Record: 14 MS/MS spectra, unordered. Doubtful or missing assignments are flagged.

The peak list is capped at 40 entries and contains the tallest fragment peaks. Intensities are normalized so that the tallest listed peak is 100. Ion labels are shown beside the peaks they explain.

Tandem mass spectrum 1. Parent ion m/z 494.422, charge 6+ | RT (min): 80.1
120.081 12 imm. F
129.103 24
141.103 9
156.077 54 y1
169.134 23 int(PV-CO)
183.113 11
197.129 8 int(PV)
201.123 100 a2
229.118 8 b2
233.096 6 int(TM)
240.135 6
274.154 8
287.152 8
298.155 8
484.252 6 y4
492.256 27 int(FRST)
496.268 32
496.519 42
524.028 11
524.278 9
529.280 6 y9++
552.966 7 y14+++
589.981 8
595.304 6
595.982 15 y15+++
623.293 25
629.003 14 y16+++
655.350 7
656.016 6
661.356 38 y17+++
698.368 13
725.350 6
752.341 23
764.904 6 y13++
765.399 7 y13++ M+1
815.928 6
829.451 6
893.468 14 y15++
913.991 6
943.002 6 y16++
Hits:
- DLFRSTMEPVEKSLRDAKMDKSQIH (prob. 0.90)

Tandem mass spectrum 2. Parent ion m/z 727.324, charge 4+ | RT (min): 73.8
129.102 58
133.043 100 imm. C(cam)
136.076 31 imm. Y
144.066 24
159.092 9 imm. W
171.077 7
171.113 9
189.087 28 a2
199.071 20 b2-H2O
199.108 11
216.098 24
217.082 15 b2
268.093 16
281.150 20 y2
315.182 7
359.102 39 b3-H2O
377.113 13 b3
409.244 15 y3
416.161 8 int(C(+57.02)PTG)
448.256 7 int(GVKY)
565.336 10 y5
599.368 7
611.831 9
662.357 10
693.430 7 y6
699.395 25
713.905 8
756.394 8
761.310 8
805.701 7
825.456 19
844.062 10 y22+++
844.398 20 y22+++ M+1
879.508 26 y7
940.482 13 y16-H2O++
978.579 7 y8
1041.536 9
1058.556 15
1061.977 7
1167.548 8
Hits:
- DTC(+57.02)PTGC(+57.02)GC(+57.02)KC(+57.02)VMEGNTVWKGVKYV (prob. 0.90)

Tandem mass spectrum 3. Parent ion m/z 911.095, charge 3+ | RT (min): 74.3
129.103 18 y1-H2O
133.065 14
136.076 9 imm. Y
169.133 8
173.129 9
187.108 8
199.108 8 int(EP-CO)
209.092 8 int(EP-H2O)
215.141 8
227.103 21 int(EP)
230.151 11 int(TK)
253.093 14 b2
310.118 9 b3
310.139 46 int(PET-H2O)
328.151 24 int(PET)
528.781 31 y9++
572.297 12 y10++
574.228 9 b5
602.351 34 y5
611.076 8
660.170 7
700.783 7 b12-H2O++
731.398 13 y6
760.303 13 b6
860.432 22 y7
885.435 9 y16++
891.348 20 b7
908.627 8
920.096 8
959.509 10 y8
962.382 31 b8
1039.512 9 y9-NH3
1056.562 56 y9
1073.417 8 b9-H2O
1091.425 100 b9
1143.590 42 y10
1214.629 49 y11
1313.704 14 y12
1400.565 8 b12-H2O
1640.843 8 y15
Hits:
- DHGYTWMAEPETVASPVEEPETKK (prob. 0.99)

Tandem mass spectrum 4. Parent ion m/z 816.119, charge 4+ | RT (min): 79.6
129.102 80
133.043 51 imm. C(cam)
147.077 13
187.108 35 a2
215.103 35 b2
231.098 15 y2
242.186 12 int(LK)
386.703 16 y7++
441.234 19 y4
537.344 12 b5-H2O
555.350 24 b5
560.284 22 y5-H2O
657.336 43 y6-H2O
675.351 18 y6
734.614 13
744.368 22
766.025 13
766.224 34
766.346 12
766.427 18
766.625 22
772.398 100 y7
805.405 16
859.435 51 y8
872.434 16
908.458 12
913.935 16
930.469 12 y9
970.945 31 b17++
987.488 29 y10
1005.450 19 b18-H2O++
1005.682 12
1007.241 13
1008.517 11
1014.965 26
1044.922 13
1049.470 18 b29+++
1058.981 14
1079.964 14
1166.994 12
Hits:
- DVLKVGTEMC(+57.02)EPLHSEDSSC(+57.02)GASPPHPLDP (prob. 0.90)

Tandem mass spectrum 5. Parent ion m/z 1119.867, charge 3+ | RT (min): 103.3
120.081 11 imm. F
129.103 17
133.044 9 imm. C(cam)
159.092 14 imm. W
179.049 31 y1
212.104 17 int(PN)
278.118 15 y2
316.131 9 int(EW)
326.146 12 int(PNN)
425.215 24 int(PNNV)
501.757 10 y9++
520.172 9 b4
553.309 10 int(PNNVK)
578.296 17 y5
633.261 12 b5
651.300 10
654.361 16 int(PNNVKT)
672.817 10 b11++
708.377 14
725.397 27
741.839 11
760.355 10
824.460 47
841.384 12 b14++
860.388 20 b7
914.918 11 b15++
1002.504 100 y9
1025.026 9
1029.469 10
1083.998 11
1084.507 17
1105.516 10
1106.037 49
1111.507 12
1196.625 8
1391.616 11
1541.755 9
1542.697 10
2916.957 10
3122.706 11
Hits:
- DEQM(+15.99)LNIQNKNSSYFVEWIPNNVKTAVC(+57.02) (prob. 0.90)

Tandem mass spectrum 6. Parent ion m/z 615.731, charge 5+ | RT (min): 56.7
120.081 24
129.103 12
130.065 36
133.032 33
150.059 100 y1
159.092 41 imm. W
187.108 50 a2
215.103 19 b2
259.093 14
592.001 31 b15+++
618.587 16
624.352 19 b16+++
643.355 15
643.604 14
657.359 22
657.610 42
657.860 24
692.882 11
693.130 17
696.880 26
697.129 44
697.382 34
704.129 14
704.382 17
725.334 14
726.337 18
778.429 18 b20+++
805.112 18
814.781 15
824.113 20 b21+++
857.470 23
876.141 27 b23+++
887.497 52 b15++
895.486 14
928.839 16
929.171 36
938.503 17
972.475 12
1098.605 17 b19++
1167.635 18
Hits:
- DVITSRKHKTRHSLNPPVEHHVGWIM (prob. 0.90)

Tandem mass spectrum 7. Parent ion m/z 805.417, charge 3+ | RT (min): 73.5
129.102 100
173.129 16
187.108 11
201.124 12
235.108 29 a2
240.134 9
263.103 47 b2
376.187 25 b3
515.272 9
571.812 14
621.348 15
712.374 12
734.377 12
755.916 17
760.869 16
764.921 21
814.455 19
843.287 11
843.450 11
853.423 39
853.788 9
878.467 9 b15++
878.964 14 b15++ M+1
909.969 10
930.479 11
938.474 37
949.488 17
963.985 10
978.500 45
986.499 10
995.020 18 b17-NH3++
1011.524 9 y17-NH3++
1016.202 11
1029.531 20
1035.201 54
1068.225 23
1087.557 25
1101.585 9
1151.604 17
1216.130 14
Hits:
- DFLLAEKQKAQFHAQIHEFN (prob. 0.60)

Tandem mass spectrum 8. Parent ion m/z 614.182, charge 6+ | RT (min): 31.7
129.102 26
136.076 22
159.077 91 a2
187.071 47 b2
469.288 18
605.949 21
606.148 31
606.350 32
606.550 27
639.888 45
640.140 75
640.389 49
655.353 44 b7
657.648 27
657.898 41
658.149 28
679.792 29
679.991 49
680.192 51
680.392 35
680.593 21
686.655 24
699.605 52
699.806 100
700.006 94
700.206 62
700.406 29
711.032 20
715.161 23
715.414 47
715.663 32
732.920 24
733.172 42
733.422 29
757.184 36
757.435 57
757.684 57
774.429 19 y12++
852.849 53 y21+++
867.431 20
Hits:
- DAVARAAPADDAPAKKKLSKKKLARQKEKMMRE (prob. 0.60)

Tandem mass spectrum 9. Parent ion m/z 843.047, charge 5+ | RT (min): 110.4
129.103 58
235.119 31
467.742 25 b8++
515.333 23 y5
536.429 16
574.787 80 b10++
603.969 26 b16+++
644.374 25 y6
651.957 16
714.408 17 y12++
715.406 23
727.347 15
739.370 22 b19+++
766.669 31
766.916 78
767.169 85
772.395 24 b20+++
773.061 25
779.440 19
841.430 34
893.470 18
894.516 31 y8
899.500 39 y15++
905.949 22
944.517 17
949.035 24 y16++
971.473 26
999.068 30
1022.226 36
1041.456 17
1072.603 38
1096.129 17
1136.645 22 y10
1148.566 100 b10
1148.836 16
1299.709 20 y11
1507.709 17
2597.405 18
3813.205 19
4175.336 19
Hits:
- DLLRDSPHVDPHNLAEMKFVVLEQKYLEHLEAGRVL (prob. 0.90)

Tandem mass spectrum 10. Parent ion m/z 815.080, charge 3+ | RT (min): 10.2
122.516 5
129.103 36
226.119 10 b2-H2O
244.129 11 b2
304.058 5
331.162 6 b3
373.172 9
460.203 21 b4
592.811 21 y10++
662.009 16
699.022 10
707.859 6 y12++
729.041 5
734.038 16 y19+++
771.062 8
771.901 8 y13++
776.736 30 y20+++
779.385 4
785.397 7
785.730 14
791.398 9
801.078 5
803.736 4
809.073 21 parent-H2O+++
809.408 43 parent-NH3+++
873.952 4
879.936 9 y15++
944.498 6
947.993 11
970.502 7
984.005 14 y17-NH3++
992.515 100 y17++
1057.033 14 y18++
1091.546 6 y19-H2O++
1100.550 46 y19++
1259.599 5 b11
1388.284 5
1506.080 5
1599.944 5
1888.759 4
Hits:
- DKSEPKSEKTEHRSERAETKA (prob. 0.90)

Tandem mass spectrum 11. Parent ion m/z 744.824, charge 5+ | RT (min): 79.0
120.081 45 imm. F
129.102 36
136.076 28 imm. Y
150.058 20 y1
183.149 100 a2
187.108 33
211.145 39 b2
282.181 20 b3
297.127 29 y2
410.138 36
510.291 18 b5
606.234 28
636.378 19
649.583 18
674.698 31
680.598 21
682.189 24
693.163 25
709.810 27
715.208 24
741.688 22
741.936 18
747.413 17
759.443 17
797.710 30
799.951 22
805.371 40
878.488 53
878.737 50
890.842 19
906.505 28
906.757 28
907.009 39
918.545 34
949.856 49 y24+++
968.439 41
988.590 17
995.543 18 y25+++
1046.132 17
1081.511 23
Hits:
- PLAIDLLHPSPASEKRKHKLKRLVPHPNSYFM (prob. 0.60)

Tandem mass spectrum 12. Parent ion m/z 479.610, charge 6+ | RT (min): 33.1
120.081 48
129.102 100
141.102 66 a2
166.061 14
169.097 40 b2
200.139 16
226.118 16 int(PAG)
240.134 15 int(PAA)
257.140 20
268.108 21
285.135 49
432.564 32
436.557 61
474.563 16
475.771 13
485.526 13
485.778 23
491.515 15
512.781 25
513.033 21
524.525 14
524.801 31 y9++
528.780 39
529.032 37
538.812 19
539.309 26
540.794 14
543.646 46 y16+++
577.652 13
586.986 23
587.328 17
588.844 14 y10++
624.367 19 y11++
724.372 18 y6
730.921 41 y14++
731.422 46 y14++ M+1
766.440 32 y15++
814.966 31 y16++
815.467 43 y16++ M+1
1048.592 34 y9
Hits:
- APPQAKAAAKPAAAPAGGVAKPKVGKSRNY (prob. 0.90)

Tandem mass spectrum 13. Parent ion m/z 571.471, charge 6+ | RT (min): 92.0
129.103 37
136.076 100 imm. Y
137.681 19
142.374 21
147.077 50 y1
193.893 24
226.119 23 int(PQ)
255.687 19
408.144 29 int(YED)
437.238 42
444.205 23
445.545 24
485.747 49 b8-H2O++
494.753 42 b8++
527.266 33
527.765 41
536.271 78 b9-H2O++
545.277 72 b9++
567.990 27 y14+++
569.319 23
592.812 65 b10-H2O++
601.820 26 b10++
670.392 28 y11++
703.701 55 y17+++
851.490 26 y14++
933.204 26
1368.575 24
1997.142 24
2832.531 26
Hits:
- DLRHLEHSTIIYEDPQHTPLLRLAWNKQ (prob. 0.90)

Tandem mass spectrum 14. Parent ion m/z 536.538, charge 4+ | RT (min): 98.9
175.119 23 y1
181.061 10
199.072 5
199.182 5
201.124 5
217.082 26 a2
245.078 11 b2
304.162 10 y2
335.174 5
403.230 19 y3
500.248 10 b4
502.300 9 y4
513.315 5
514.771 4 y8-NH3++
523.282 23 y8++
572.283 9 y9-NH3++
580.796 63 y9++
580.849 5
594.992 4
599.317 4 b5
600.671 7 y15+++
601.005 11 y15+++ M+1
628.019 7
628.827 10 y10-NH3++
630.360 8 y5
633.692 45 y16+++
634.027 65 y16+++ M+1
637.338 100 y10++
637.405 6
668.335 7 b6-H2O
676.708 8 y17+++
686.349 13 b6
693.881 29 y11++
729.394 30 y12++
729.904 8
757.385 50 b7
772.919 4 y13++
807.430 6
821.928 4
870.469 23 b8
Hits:
- DEVRVSALIDRVC(+57.02)QVVER (prob. 0.99)

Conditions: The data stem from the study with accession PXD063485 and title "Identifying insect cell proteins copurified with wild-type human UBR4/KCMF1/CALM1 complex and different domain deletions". The origin of the sample is Trichoplusia ni. Protein cleavage by Asp-N. These are HCD spectra acquired on Orbitrap Exploris 480.